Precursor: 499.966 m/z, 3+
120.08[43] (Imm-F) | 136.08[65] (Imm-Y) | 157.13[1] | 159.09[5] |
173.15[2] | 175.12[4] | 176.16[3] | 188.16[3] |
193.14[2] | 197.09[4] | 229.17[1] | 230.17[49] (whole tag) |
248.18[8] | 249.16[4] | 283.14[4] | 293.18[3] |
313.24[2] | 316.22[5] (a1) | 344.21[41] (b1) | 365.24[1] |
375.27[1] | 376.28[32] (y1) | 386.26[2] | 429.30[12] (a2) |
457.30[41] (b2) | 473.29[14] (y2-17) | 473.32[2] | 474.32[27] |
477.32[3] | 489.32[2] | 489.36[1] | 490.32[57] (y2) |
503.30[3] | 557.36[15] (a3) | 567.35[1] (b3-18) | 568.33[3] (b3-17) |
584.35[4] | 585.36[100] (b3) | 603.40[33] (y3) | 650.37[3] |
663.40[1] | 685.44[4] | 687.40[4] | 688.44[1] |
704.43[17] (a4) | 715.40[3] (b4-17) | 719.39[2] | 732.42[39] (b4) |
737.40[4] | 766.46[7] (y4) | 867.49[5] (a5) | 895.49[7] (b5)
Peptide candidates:
* [TMT6plex]-NLQFYLNK[TMT6plex] (almost certain)
Modified residues: a TMT 6/10/11-plex tag on the N-terminus and a TMT 6/10/11-plex tag on K8; Theoretical neutral mass: 1496.8757 Da; Intensity explained: 84%; Bonds covered: 7 of 7; Protein: Nesprin-2 (SYNE2, Q8WXH0); Observed mass: 1496.876 Da

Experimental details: Taxonomy: Homo sapiens. The proteins underwent trypsin digestion. The instrument in this experiment was Q Exactive; ions were fragmented by HCD.